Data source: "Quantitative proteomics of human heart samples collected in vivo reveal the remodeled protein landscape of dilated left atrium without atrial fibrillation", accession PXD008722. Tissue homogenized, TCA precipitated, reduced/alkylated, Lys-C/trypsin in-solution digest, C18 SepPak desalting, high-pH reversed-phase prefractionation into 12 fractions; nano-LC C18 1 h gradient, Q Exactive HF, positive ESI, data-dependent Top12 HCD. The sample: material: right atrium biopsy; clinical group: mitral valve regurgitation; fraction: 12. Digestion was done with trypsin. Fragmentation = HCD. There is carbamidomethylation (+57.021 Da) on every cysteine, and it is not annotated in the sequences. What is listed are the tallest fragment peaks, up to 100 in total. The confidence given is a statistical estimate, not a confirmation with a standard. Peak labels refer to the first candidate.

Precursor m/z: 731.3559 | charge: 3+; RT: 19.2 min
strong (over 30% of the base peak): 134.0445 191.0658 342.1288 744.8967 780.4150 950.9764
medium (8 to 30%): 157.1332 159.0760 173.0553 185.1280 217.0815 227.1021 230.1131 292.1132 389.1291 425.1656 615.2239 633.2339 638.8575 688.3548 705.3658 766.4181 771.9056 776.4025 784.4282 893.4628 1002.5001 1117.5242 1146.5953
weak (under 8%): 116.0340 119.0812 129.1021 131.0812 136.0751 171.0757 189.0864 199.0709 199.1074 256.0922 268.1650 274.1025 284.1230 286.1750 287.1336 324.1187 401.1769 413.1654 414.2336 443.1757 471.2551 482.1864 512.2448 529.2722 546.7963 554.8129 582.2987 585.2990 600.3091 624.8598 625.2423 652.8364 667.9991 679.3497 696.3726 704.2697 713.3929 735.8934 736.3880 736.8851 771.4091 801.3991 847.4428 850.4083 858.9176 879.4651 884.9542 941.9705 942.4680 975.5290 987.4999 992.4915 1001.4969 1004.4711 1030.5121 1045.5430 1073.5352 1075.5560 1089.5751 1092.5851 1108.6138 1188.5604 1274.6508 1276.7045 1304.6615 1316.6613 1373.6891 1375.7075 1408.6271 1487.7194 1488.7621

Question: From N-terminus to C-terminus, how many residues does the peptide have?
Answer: Peptide length = 22 residues.

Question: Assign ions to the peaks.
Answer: 134.0445 (y1), 191.0658 (y2), 292.1132 (y3), 633.2339 (y6), 704.2697 (y7), 1408.6271 (y14), 1004.4711 (y20^2), 185.1280 (b2), 286.1750 (b3), 414.2336 (b4), 471.2551 (b5), 585.2990 (b6), 713.3929 (b7), 784.4282 (b8), 1108.6138 (b11), 554.8129 (b11^2), 1276.7045 (b13), 638.8575 (b13^2), 744.8967 (b15^2), 780.4150 (b16^2), 893.4628 (b18^2), 950.9764 (b19^2), 1001.4969 (b20^2), 116.0340 (y1-H2O), 173.0553 (y2-H2O), 274.1025 (y3-H2O), 389.1291 (y4-H2O), 615.2239 (y6-H2O), 268.1650 (b3-H2O), 766.4181 (b8-H2O), 735.8934 (b15-H2O^2), 736.3880 (b15-NH3^2), 771.4091 (b16-H2O^2), 771.9056 (b16-NH3^2), 884.9542 (b18-NH3^2), 941.9705 (b19-H2O^2), 942.4680 (b19-NH3^2), 992.4915 (b20-H2O^2), 157.1332 (a2), 131.0812 (int. TG-CO), 159.0760 (int. TG), 189.0864 (int. DT-CO), 199.0709 (int. DT-H2O), 199.1074 (int. PE-CO), 217.0815 (int. DT), 227.1021 (int. PE), 230.1131 (int. TQ), 284.1230 (int. APD), 287.1336 (int. TQG), 324.1187 (int. PED-H2O), 342.1288 (int. PED), 401.1769 (int. TQGN), 413.1654 (int. DAPE), 443.1757 (int. PEDT), 625.2423 (int. PDAPED), 736.8851 (b15-NH3^2 13C)

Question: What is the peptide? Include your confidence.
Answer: AITQGNKAPARPAPDAPEDTGD
Conf.: 99%

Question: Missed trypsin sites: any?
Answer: 1 missed, following K7.

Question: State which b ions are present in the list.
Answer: b2, b3, b4, b5, b6, b7, b8, b11, b13, b15, b16, b18, b19 and b20.

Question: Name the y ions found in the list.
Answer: y1, y2, y3, y6, y7, y14 and y20.